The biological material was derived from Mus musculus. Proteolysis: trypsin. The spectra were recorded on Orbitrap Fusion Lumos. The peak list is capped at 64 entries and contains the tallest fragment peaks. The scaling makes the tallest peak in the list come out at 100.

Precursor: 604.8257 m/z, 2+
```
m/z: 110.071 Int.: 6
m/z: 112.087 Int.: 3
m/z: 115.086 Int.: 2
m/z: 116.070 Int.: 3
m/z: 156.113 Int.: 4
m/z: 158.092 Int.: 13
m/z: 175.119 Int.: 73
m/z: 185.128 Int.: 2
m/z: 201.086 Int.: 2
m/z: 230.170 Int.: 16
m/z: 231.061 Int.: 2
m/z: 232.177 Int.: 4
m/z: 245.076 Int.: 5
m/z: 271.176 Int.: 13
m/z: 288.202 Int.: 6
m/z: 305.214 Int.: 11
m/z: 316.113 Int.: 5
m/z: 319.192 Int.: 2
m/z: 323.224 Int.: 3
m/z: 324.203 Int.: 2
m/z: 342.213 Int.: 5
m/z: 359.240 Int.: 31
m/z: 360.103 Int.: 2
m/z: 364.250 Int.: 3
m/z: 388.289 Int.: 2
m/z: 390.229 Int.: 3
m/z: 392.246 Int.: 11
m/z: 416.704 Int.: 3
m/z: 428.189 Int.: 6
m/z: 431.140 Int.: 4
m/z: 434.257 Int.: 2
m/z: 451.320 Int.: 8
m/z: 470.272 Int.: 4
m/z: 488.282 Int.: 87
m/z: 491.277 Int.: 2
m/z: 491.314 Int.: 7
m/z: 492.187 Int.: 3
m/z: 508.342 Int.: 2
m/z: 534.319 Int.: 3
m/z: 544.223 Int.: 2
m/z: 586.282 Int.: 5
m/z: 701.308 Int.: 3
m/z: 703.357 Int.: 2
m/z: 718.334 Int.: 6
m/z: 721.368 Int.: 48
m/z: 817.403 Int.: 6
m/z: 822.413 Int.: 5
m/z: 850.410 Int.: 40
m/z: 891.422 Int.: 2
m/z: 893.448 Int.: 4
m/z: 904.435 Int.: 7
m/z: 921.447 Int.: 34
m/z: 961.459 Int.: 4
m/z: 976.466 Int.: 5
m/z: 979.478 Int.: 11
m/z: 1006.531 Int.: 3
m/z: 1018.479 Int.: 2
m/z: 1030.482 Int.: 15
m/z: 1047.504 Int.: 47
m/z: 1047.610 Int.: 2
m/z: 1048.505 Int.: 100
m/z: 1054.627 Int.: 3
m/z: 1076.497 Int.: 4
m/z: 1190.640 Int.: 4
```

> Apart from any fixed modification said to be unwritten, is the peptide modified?
Yes. On the peptide: a TMTpro tag on the N-terminus.

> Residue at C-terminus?
R (arginine).

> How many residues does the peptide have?
8 amino acid residues.

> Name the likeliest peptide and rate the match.
(tmtpro)-SVDDEALR
Probability: 99%

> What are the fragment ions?
488.282,y4
175.119,y1
721.368,b4
850.410,b5
921.447,b6
359.240,y3
271.176,y2-NH3
158.092,y1-NH3
305.214,tag ion
392.246,b1
491.314,b2
817.403,y7
288.202,y2
718.334,y6
245.076,DE internal
342.213,y3-NH3
822.413,a5
316.113,DEA internal
586.282,y5-NH3
470.272,y4-H2O
893.448,a6
431.140,DDEA internal
112.087,imm R-NH3
364.250,a1
701.308,y6-NH3
703.357,b4-H2O
231.061,DD internal
185.128,AL internal
360.103,DDE internal
201.086,EA internal